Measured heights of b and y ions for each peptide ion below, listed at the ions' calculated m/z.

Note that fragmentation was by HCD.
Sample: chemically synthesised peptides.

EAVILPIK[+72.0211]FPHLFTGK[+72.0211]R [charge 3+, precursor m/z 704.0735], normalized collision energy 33
#1 175.119[8%] (y1)
#2 201.087[45%] (b2)
#3 300.155[46%] (b3)
#4 375.235[2%] (y2)
#5 413.239[16%] (b4)
#6 432.257[4%] (y3)
#7 465.761[8%] (y7(2+))
#8 514.288[12%] (y8(2+))
#9 526.324[2%] (b5)
#10 533.304[7%] (y4)
#11 587.822[4%] (y9(2+))
#12 680.373[15%] (y5)
#13 687.880[19%] (y10(2+))
#14 744.422[7%] (y11(2+))
#15 792.948[57%] (y12(2+))
#16 793.457[71%] (y6)
#17 849.490[14%] (y13(2+))
#18 906.033[1%] (y14(2+))
#19 930.516[8%] (y7)
#20 1027.568[100%] (y8)
#21 1174.637[40%] (y9)
#22 1374.753[18%] (y10)
#23 1487.837[3%] (y11)
#24 1584.890[5%] (y12)

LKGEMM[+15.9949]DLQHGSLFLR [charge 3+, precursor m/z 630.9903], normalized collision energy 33
#1 175.119[32%] (y1)
#2 242.186[15%] (b2)
#3 288.203[15%] (y2)
#4 299.208[3%] (b3)
#5 411.180[3%] (b7(2+))
#6 415.238[39%] (y7(2+))
#7 435.271[11%] (y3)
#8 535.809[12%] (y9(2+))
#9 548.355[8%] (y4)
#10 559.291[2%] (b5)
#11 635.388[17%] (y5)
#12 666.840[10%] (y11(2+))
#13 672.308[3%] (b12(2+))
#14 692.409[100%] (y6)
#15 732.360[16%] (y12(2+))
#16 796.882[4%] (y13(2+))
#17 821.353[12%] (b7)
#18 825.392[67%] (y14(2+))
#19 829.468[89%] (y7)
#20 889.440[8%] (y15(2+))
#21 934.437[3%] (b8)
#22 957.526[31%] (y8)
#23 1062.496[5%] (b9)
#24 1070.611[12%] (y9)
#25 1185.637[17%] (y10)
#26 1332.673[3%] (y11)

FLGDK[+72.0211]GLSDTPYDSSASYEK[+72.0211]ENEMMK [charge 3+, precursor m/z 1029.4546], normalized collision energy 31
#1 147.113[100%] (y1)
#2 261.160[15%] (b2)
#3 278.153[20%] (y2)
#4 317.166[4%] (b5(2+))
#5 391.165[11%] (y6(2+))
#6 409.194[29%] (y3)
#7 433.208[14%] (b4)
#8 491.223[17%] (y7(2+))
#9 538.236[5%] (y4)
#10 553.772[12%] (b10(2+))
#11 555.744[18%] (y8(2+))
#12 602.298[8%] (b11(2+))
#13 633.324[26%] (b5)
#14 637.276[14%] (y9(2+))
#15 652.279[70%] (y5)
#16 683.830[2%] (b12(2+))
#17 690.346[21%] (b6)
#18 716.310[7%] (y11(2+))
#19 781.322[36%] (y6)
#20 784.859[7%] (b14(2+))
#21 803.430[47%] (b7)
#22 828.375[1%] (b15(2+))
#23 890.462[13%] (b8)
#24 907.410[4%] (b17(2+))
#25 981.438[77%] (y7)
#26 990.914[7%] (y16(2+))
#27 1005.489[47%] (b9)
#28 1106.536[42%] (b10)
#29 1110.481[60%] (y8)
#30 1142.467[6%] (y19(2+))
#31 1273.544[52%] (y9)
#32 1360.576[58%] (y10)
#33 1366.652[4%] (b12)
#34 1431.613[16%] (y11)
#35 1518.645[5%] (y12)
#36 1605.677[11%] (y13)
#37 1720.704[4%] (y14)
#38 1726.781[4%] (b16)
#39 1980.820[2%] (y16)

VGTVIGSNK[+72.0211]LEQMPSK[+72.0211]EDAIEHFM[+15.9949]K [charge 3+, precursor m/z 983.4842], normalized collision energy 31
#1 147.113[59%] (y1)
#2 157.097[37%] (b2)
#3 258.145[100%] (b3)
#4 294.148[19%] (y2)
#5 357.213[88%] (b4)
#6 441.217[67%] (y3)
#7 527.319[8%] (b6)
#8 578.276[37%] (y4)
#9 614.351[12%] (b7)
#10 668.316[19%] (y10(2+))
#11 707.318[29%] (y5)
#12 760.359[42%] (y12(2+))
#13 763.898[3%] (b14(2+))
#14 807.414[4%] (b15(2+))
#15 820.402[17%] (y6)
#16 825.879[19%] (y13(2+))
#17 891.439[17%] (y7)
#18 928.510[10%] (b9)
#19 1006.466[19%] (y8)
#20 1010.971[8%] (y16(2+))
#21 1029.507[3%] (b18(2+))
#22 1041.594[5%] (b10)
#23 1135.509[30%] (y9)
#24 1168.051[7%] (y18(2+))
#25 1170.636[11%] (b11)
#26 1240.078[20%] (y20(2+))
#27 1296.620[43%] (y21(2+))
#28 1298.695[8%] (b12)
#29 1335.625[1%] (y10)
#30 1346.154[5%] (y22(2+))
#31 1422.657[13%] (y11)
#32 1429.736[4%] (b13)
#33 1519.710[43%] (y12)
#34 1613.820[2%] (b15)
#35 1650.750[10%] (y13)
#36 1778.809[4%] (y14)

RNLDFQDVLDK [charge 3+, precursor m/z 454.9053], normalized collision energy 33
#1 147.113[19%] (y1)
#2 262.140[28%] (y2)
#3 271.151[11%] (b2)
#4 375.224[25%] (y3)
#5 384.235[23%] (b3)
#6 474.292[10%] (y4)
#7 499.262[100%] (b4)
#8 589.319[20%] (y5)
#9 646.331[15%] (b5)
#10 717.378[2%] (y6)
#11 889.416[8%] (b7)

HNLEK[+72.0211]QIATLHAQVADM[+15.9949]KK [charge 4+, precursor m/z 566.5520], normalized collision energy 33
#1 147.113[18%] (y1)
#2 211.625[2%] (y3(2+))
#3 252.109[53%] (b2)
#4 275.208[8%] (y2)
#5 347.680[53%] (b5(2+))
#6 365.193[30%] (b3)
#7 411.709[16%] (b6(2+))
#8 422.243[27%] (y3)
#9 468.251[6%] (b7(2+))
#10 481.266[4%] (y13(3+))
#11 494.236[71%] (b4)
#12 522.269[49%] (y9(2+))
#13 537.270[9%] (y4)
#14 578.811[18%] (y10(2+))
#15 590.657[2%] (y15(3+))
#16 608.307[19%] (y5)
#17 629.335[38%] (y11(2+))
#18 664.853[100%] (y12(2+))
#19 694.352[65%] (b5)
#20 707.376[11%] (y6)
#21 721.395[56%] (y13(2+))
#22 778.913[2%] (b13(2+))
#23 785.424[8%] (y14(2+))
#24 822.410[81%] (b6)
#25 835.434[16%] (y7)
#26 906.471[40%] (y8)
#27 921.479[16%] (b16(2+))
#28 935.495[4%] (b7)
#29 1043.530[20%] (y9)
#30 1156.614[3%] (y10)

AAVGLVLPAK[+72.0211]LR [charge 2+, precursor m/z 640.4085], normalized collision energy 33
#1 143.081[9%] (b2)
#2 175.119[36%] (y1)
#3 242.150[17%] (b3)
#4 288.203[6%] (y2)
#5 299.171[21%] (b4)
#6 412.255[25%] (b5)
#7 511.324[8%] (b6)
#8 559.356[3%] (y4)
#9 656.409[100%] (y5)
#10 769.493[72%] (y6)
#11 868.561[77%] (y7)
#12 981.646[15%] (y8)
#13 1038.667[51%] (y9)